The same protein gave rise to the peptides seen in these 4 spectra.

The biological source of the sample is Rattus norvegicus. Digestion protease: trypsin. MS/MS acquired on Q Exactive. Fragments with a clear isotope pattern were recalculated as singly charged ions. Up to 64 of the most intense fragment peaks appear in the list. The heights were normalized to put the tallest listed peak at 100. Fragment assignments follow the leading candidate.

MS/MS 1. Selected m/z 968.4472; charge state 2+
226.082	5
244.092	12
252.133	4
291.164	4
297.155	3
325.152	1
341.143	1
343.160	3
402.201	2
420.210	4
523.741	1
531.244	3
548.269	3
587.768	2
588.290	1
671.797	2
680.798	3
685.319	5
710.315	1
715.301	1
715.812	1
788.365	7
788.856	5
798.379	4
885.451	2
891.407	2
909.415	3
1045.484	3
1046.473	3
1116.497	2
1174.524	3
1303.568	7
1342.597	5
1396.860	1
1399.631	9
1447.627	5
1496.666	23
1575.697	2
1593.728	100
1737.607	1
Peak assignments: 291.164 is y_3 +GSK; 420.210 is y_4 +E; 548.269 is y_5 +Q; 685.319 is y_6 +H; 885.451 is y_8 +SI; 1045.484 is y_9 +C[+57.0215]; 1116.497 is y_10 +A; 1342.597 is y_12 +PE; 671.797 is y_12(2+); 1399.631 is y_13 +G; 1496.666 is y_14 +P; 1593.728 is y_15 +P; 244.092 is b_2 +EN; 343.160 is b_3 +V; 891.407 is b_9; 402.201 is y_4-H2O; 531.244 is y_5-NH3; 1575.697 is y_15-H2O; 788.365 is y_15-H2O(2+); 788.856 is y_15-NH3(2+); 226.082 is b_2-H2O; 325.152 is b_3-H2O; 252.133 is internal PPG
Putative peptide: ENVPPGPEAC[+57.0215]SIHQEGSK (confidence 0.99)

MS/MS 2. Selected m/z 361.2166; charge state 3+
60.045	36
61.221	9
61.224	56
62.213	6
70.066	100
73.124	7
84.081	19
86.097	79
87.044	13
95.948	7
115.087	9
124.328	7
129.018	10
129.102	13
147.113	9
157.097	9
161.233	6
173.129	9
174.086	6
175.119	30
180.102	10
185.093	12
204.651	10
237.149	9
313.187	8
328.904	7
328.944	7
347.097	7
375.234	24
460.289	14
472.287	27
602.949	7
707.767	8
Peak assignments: 175.119 is y_1 +R; 375.234 is y_3 +SL; 472.287 is y_4 +P; 185.093 is b_2 +SP; 313.187 is b_3 +K; 157.097 is b_3(2+); 60.045 is a_1; 70.066 is P immonium; 84.081 is K-NH3 immonium; 86.097 is L/I immonium
Putative peptide: SPKPLSPSLR (confidence 0.95)

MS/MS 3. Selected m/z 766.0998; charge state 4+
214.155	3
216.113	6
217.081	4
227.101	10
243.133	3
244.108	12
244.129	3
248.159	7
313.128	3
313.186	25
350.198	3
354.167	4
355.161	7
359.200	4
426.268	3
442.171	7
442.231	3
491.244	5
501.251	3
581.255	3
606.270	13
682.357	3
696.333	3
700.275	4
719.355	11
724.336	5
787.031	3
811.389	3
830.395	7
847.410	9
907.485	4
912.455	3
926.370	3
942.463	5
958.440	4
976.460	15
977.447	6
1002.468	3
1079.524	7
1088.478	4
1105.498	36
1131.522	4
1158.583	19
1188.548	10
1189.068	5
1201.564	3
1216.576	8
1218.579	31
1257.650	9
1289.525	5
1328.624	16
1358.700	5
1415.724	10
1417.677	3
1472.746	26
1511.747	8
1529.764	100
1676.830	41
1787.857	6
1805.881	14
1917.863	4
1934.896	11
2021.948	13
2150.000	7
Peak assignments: 359.200 is y_3 +PSR; 350.198 is y_6(2+) +SPR; 1158.583 is y_10; 1257.650 is y_11 +V; 1358.700 is y_12 +T; 1415.724 is y_13 +G; 1472.746 is y_14 +G; 1529.764 is y_15 +G; 1676.830 is y_16 +F; 1805.881 is y_17 +E; 1934.896 is y_18 +E; 2021.948 is y_19 +S; 2150.000 is y_20 +Q; 1188.548 is y_22(2+) +PE; 244.108 is b_2 +GW; 682.357 is y_6-NH3; 912.455 is y_8-NH3; 1511.747 is y_15-H2O; 1787.857 is y_17-H2O; 1002.468 is y_19-H2O(2+); 1131.522 is y_21-NH3(2+); 313.128 is b_3-H2O; 442.171 is b_4-H2O; 216.113 is a_2; 217.081 is internal SE; 227.101 is internal EP; 355.161 is internal PEQ; 581.255 is internal PEPEQ; 700.275 is internal PEQSEE
Putative peptide: GWSEPEPEQSEEFGGGTVTQTESPRPSR (confidence 0.99)

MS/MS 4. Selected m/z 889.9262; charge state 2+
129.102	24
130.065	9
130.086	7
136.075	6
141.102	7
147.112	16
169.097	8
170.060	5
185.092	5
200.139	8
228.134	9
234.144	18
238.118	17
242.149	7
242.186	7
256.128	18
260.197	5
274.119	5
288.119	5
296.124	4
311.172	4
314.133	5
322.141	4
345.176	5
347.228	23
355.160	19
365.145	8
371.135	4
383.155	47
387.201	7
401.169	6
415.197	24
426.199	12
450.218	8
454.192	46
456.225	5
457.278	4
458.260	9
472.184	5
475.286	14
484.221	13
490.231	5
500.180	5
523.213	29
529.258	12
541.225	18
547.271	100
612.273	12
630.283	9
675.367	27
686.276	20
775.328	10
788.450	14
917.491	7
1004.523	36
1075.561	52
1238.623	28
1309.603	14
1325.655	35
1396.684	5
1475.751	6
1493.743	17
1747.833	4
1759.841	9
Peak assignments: 147.112 is y_1 +K; 234.144 is y_2 +S; 450.218 is y_4 +SE; 547.271 is y_5 +P; 675.367 is y_6 +K; 788.450 is y_7 +L; 917.491 is y_8 +E; 1004.523 is y_9 +S; 1075.561 is y_10 +A; 1238.623 is y_11 +Y; 1325.655 is y_12 +S; 1396.684 is y_13 +A; 1493.743 is y_14 +P; 383.155 is b_4; 454.192 is b_5 +A; 541.225 is b_6 +S; 775.328 is b_8 +YA; 129.102 is y_1-H2O; 130.086 is y_1-NH3; 345.176 is y_3-H2O; 529.258 is y_5-H2O; 365.145 is b_4-H2O; 523.213 is b_6-H2O; 686.276 is b_7-H2O; 355.160 is a_4; 426.199 is a_5; 141.102 is internal PA-CO; 169.097 is internal PA; 185.092 is internal SP; 238.118 is internal SPA-H2O; 242.186 is internal LK; 256.128 is internal SPA; 288.119 is internal ASE; 296.124 is internal PSE-H2O; 314.133 is internal PSE; 322.141 is internal ASY; 401.169 is internal PSES; 458.260 is internal SELK; 490.231 is internal PASYA; 136.075 is Y immonium
Putative peptide: [-17.0265]-QSSPASYASELKPSESK (confidence 0.99)

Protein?
LIM domain and actin-binding protein 1 (Lima1, F1LR10).

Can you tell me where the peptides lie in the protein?
QSSPASYASELKPSESK (281-297), ENVPPGPEACSIHQEGSK (305-322), SPKPLSPSLR (603-612), GWSEPEPEQSEEFGGGTVTQTESPRPSR (614-641).

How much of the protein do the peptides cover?
73 of its 755 residues (10%).